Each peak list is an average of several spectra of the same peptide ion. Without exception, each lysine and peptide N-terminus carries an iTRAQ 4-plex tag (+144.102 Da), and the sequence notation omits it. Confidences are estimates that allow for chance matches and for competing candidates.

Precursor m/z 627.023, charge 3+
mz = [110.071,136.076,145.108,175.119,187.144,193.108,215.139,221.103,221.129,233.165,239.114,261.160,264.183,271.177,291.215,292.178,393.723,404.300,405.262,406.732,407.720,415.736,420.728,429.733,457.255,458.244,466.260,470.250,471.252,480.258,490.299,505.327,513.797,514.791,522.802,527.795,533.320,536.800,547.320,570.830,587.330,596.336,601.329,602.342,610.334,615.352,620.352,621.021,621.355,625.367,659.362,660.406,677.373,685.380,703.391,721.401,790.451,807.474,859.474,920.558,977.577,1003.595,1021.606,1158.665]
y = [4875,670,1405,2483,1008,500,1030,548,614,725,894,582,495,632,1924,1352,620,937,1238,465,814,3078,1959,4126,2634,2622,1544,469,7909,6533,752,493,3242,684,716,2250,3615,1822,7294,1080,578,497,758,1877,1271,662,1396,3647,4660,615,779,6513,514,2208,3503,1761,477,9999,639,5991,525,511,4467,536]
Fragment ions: 175.119: y1 | 490.299: y4 | 547.320: y5 | 660.406: y6 | 807.474: y7 | 920.558: y8 | 1021.606: y9 | 1158.665: y10 | 292.178: b1 | 405.262: b2 | 533.320: b3 | 620.352: b4 | 721.401: b5 | 429.733: b6++ | 480.258: b7++ | 536.800: b8++ | 610.334: b9++ | 271.177: y2-NH3 | 790.451: y7-NH3 | 1003.595: y9-H2O | 570.830: y10-H2O++ | 602.342: b4-H2O | 703.391: b5-H2O | 420.728: b6-H2O++ | 471.252: b7-H2O++ | 527.795: b8-H2O++ | 601.329: b9-H2O++ | 264.183: a1 | 505.327: a3 | 621.021: precursor-H2O+++ | 621.355: precursor-NH3+++ | 187.144: internal TL-CO | 215.139: internal TL | 221.103: internal TH-H2O | 233.165: internal LF-CO | 239.114: internal TH | 261.160: internal LF | 110.071: immonium H | 145.108: whole tag
Interpretation: FLQSTHTLFLGTTLR, 99%
Modified residues: only the fixed ones; Elemental formula: C84[13C]3H139N22[15N]O23; Matched intensity: 78%; Backbone bonds with an ion: 12 of 14

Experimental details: Organism of origin: Plasmodium falciparum. The experiment used HCD for fragmentation.